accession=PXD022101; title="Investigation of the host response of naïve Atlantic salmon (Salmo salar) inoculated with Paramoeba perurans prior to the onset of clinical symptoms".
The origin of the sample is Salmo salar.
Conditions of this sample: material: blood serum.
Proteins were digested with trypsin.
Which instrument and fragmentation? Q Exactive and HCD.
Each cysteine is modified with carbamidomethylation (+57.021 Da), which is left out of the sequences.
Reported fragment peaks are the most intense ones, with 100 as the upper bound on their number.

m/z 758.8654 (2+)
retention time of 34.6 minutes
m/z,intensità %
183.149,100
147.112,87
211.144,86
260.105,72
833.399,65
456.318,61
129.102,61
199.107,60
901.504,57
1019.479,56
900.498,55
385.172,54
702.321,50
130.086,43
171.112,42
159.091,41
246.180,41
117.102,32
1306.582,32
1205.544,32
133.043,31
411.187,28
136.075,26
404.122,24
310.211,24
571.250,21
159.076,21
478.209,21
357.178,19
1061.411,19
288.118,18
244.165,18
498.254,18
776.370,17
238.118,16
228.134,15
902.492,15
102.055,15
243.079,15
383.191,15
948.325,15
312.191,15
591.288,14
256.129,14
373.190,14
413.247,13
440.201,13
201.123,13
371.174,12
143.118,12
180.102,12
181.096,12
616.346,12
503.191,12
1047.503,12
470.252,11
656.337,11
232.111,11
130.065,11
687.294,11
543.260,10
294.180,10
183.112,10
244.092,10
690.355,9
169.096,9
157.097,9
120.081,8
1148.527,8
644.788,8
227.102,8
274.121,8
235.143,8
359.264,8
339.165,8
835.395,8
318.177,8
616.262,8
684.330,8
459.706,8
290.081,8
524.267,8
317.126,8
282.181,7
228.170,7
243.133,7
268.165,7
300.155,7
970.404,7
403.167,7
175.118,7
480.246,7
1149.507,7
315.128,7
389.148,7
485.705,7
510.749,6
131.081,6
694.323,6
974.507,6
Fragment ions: 147.112 y(1)+, 246.180 y(2)+, 359.264 y(3)+, 456.318 y(4)+, 616.346 y(5)+, 776.370 y(6)+, 833.399 y(7)+, 1019.479 y(8)+, 1148.527 y(9)+, 1205.544 y(10)+, 1306.582 y(11)+, 702.321 y(12)++, 211.144 b(2)+, 312.191 b(3)+, 498.254 b(5)+, 684.330 b(6)+, 1061.411 b(9)+, 129.102 y(1)-H2O+, 130.086 y(1)-NH3+, 228.170 y(2)-H2O+, 644.788 y(11)-H2O++, 294.180 b(3)-H2O+, 480.246 b(5)-H2O+, 183.149 a(2)+, 656.337 a(6)+, 238.118 internal PTG-H2O, 256.129 internal PTG, 288.118 internal TGE, 310.211 internal PLV, 371.174 internal CPL, 385.172 internal PTGE, 571.250 internal PTGEW, 102.055 imm. E, 133.043 imm. C(cam), 159.091 imm. W
Proposed peptide: LPTGEWGCCPLVK
Reliability: high
Next best: none found
Calculated mass: 1515.7214 Da
Mass error: -3.4 ppm
Intensity explained: 53%
Bond coverage: 12 of 12
Observed mass: 1515.716 Da
Order not shown by the fragments: none